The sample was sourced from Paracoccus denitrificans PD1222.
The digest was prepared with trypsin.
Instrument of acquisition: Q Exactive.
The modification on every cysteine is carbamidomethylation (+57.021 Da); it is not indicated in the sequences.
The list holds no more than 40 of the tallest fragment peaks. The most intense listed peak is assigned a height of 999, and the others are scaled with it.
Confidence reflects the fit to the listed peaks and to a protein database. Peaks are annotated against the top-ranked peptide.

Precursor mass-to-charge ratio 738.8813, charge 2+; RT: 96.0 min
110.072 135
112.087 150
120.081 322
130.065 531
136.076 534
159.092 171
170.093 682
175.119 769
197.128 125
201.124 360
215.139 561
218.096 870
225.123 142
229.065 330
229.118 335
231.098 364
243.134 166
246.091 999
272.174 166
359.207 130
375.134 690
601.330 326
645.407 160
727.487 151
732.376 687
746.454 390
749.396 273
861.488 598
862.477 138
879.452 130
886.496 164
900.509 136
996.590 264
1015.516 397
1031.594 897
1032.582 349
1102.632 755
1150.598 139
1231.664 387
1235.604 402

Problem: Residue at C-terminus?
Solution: Arginine [R].

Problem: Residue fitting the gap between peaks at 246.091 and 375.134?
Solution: The difference is 129.043, which corresponds to glutamate (E), residue mass 129.043.

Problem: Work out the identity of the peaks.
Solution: b2 at 246.091, y9 at 1031.594, a2 at 218.096, y1 at 175.119, y10 at 1102.632, b3 at 375.134, y7 at 861.488, y6 at 746.454, y11 at 1231.664, internal LD-CO at 201.124, internal LD at 229.118, b2-NH3 at 229.065, immonium F at 120.081, y5 at 645.407, immonium R-NH3 at 112.087

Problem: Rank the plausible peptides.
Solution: NMEAGLDTPLLFR (99%)